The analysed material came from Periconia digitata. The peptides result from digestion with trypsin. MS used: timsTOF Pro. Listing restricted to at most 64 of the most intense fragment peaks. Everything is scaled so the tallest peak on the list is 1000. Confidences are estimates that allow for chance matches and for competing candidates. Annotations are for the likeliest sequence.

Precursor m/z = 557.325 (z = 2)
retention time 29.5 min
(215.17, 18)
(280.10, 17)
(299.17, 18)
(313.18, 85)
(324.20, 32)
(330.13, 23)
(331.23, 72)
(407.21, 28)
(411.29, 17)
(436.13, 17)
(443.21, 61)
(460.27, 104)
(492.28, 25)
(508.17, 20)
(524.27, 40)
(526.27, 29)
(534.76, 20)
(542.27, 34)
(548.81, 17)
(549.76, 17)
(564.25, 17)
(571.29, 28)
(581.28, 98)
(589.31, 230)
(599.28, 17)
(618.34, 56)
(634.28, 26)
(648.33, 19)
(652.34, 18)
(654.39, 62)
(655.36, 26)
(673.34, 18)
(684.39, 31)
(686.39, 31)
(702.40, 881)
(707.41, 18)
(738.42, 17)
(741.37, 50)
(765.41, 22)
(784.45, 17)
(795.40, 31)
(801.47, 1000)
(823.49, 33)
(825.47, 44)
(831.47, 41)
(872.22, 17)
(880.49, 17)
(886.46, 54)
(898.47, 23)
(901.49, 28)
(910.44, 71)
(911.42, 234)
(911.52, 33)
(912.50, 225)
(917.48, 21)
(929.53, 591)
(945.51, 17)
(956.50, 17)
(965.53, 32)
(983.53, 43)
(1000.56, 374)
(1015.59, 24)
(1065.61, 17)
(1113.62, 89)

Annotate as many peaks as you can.
299.17 -> int. AQV | 313.18 -> b3 | 330.13 -> int. EEA | 331.23 -> y3 | 443.21 -> int. LEEA | 460.27 -> y4 | 492.28 -> y9-NH3 2+ | 548.81 -> p-NH3 2+ | 589.31 -> y5 | 654.39 -> b6 | 684.39 -> y6-H2O | 702.40 -> y6 | 765.41 -> b7-H2O | 784.45 -> y7-NH3 | 801.47 -> y7 | 911.52 -> y8-H2O | 912.50 -> y8-NH3 | 929.53 -> y8 | 983.53 -> y9-NH3 | 1000.56 -> y9

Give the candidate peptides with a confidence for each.
LAQVLEEALK
Probability correct: 0.99